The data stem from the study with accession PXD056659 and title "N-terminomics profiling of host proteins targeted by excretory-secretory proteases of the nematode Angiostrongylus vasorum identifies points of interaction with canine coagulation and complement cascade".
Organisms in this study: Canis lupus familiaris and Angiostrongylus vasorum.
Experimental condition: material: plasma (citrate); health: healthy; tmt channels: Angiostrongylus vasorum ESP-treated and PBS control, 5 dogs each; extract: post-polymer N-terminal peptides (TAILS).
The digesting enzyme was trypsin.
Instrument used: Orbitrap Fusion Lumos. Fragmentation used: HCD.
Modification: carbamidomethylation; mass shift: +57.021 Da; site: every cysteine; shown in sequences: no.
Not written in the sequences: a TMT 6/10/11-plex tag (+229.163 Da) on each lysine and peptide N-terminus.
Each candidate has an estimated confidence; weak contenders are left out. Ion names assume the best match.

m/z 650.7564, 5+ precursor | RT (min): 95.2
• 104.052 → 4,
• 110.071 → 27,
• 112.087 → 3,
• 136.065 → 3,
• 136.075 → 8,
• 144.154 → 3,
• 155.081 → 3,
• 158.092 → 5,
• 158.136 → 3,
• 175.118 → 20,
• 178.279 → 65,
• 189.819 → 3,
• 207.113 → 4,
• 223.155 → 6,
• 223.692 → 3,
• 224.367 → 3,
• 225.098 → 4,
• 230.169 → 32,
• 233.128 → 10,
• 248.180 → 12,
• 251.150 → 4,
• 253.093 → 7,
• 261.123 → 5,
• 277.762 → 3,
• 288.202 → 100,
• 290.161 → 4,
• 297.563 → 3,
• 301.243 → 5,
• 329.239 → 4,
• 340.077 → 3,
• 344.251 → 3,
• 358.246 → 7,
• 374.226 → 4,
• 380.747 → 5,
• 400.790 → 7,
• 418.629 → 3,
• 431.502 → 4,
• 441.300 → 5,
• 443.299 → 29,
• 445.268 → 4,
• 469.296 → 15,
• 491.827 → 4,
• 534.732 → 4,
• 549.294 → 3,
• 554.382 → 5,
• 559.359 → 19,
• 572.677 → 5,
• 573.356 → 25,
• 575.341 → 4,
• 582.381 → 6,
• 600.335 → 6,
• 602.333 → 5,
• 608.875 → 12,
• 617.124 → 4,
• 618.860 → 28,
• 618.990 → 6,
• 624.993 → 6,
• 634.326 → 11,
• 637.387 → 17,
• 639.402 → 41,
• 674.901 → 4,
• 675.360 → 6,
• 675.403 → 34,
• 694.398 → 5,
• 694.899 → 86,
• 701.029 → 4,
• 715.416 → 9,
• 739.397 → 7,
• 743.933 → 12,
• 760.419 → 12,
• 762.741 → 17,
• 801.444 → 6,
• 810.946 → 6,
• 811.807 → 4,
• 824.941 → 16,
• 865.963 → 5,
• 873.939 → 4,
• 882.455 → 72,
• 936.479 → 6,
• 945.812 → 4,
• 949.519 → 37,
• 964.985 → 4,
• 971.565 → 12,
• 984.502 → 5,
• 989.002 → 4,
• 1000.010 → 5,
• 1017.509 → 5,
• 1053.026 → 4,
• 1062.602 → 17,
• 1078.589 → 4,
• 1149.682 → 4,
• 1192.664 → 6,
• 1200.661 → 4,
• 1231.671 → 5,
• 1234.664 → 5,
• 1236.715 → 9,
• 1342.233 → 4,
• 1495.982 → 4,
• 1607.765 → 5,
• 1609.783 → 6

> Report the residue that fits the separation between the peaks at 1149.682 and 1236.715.
For a gap of 87.033, the match is serine (S), with residue mass 87.032.

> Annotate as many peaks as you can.
288.202 = y2 | 694.899 = b9^2 | 882.455 = b12^2 | 675.403 = y9^2 | 230.169 = whole tag | 443.299 = b4^2 | 618.860 = y8^2 | 110.071 = imm. H | 573.356 = b6^2 | 175.118 = y1 | 637.387 = b8^2 | 824.941 = b11^2 | 608.875 = b7^2 | 743.933 = y10^2 | 760.419 = b10^2 | 634.326 = b13^3 | 233.128 = internal-PY-28 | 715.416 = internal-LEKD | 1236.715 = y8 | 136.075 = imm. Y | 358.246 = b2^2 | 253.093 = internal-DH | 801.444 = y11^2 | 223.155 = internal-HL-28 | 261.123 = internal-PY | 380.747 = y4^2 | 865.963 = y12^2 | 602.333 = internal-EKD | 1017.509 = y15^2 | 158.092 = y1-17 | 251.150 = internal-HL | 225.098 = internal-DH-28 | 1053.026 = y16^2 | 701.029 = b15^3 | 1149.682 = y7 | 873.939 = b12-17^2 | 575.341 = y7^2 | 989.002 = y14^2 | 104.052 = imm. M | 445.268 = y5^2 | 491.827 = b5^2 | 155.081 = internal-GP | 112.087 = imm. R-17

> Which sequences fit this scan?
* QKLGPYAGDMEDHLSFLEKDLR - firm, 99%